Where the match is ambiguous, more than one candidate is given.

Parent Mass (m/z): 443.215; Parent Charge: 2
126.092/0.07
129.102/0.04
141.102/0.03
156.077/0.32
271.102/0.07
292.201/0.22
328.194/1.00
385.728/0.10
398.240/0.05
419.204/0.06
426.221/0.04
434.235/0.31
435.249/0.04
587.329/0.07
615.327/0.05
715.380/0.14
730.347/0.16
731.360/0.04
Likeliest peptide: DRFPVDH
Assignment confidence: fairly high
Mods: none
Chemical formula: C39H56N12O12
Theoretical neutral mass: 884.4141 Da
Explained intensity: 26%
Cleavages seen: 3 of 6
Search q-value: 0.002
From protein: Catalase B (catB, Q92405)
Location: 722-728
Measured neutral mass: 884.415 Da
Peptide ends: one end was not made by the enzyme
Residues whose order the peaks leave open: D1-F3, P4-V5
Assigned peaks:
- 156.077: y1
- 271.102: y2
- 419.204: b3
- 615.327: b5
- 730.347: b6
- 587.329: a5

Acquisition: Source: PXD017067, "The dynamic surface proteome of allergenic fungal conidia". Sample details: material: resting conidia. Enzyme used for proteolysis: trypsin. Which instrument? Q Exactive.